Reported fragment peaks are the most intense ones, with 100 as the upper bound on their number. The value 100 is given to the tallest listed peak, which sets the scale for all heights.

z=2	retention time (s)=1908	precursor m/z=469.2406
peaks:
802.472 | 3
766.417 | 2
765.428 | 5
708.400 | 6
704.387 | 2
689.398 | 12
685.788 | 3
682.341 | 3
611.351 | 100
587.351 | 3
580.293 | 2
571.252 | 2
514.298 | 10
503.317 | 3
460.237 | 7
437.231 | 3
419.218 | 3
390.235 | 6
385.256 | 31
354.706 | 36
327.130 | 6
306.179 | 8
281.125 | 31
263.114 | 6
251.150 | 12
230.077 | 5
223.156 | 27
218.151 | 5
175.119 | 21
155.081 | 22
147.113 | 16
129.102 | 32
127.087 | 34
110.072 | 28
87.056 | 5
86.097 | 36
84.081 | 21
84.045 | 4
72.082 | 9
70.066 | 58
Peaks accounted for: 70.066 immonium P, 84.045 immonium E-H2O, 86.097 immonium L/I, 127.087 internal GP-CO, 155.081 internal GP, 175.119 y1, 230.077 b3, 306.179 y5++, 327.130 b4, 354.706 y6++, 385.256 y3, 460.237 p-H2O++, 514.298 y4, 611.351 y5, 708.400 y6, 765.428 y7
Leading candidate: GDGPPEPLR, 99%
Modified residues: none | Formula: C40H64N12O14 | Source protein: E3 ubiquitin-protein ligase TRIM35 (Trim35, Q8C006) | Position in protein: 479-487 | Observed mass: 936.467 Da | Residues the ladder does not order: G1-D2, P7-L8

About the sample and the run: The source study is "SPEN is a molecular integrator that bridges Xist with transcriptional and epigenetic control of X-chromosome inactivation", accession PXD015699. Sample: Mus musculus. The sample: material: nuclear extract; extract: GFP-trap immunoprecipitate. enzyme=trypsin. The fragmentation method was HCD, and the measurements were made on Q Exactive HF-X.